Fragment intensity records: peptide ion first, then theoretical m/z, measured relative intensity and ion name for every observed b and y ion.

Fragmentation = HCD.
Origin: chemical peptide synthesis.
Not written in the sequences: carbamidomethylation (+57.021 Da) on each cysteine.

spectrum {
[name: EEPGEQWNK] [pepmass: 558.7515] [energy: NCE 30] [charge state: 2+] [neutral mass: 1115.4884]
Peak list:
(147.1128) 11 y1; (259.0925) 8 b2; (261.1557) 4 y2; (429.7089) 100 y7++; (447.2350) 5 y3;
(575.2936) 5 y4; (704.3362) 3 y5; (761.3577) 13 y6; (858.4105) 34 y7
}

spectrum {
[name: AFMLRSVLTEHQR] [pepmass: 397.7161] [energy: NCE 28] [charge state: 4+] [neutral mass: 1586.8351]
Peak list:
(175.1190) 17 y1; (219.1128) 13 b2; (220.6219) 25 y3++; (285.1432) 8 y4++; (303.1775) 14 y2;
(335.6670) 13 y5++; (392.2090) 9 y6++; (413.5703) 16 y10+++; (440.2365) 39 y3; (457.2505) 100 y11+++;
(485.2592) 3 y8++; (506.2733) 51 y12+++; (563.3098) 6 y9++; (569.2791) 31 y4; (619.8518) 29 y10++;
(670.3267) 43 y5; (685.3721) 14 y11++; (783.4108) 13 y6
}

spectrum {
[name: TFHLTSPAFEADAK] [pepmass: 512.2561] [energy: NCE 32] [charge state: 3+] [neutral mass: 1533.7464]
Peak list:
(147.1128) 17 y1; (218.1499) 58 y2; (249.1234) 14 b2; (333.1768) 16 y3; (340.6661) 9 y6++;
(344.1767) 2 b6++; (386.1823) 34 b3; (392.7030) 13 b7++; (404.2140) 46 y4; (424.7111) 18 y8++;
(428.2216) 2 b8++; (499.2664) 23 b4; (501.7558) 1 b9++; (533.2566) 55 y5; (575.2930) 1 y11++;
(600.3140) 16 b5; (680.3250) 100 y6; (687.3461) 46 b6; (751.3621) 33 y7; (784.3988) 1 b7;
(848.4149) 8 y8; (855.4359) 22 b8; (1002.5043) 3 b9
}

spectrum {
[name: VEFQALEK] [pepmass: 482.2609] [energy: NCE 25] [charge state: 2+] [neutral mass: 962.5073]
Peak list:
(147.1128) 3 y1; (229.1183) 45 b2; (368.2054) 5 y6++; (376.1867) 2 b3; (389.2395) 3 y3;
(460.2766) 9 y4; (588.3351) 9 y5; (735.4036) 100 y6; (864.4462) 33 y7
}

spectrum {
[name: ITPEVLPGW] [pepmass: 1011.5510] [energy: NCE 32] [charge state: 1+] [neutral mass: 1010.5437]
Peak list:
(205.0972) 8 y1; (215.1390) 6 b2; (262.1186) 16 y2; (312.1918) 2 b3; (359.1714) 100 y3;
(441.2344) 16 b4; (472.2554) 29 y4; (540.3028) 54 b5; (653.3868) 15 b6; (797.4192) 8 y7
}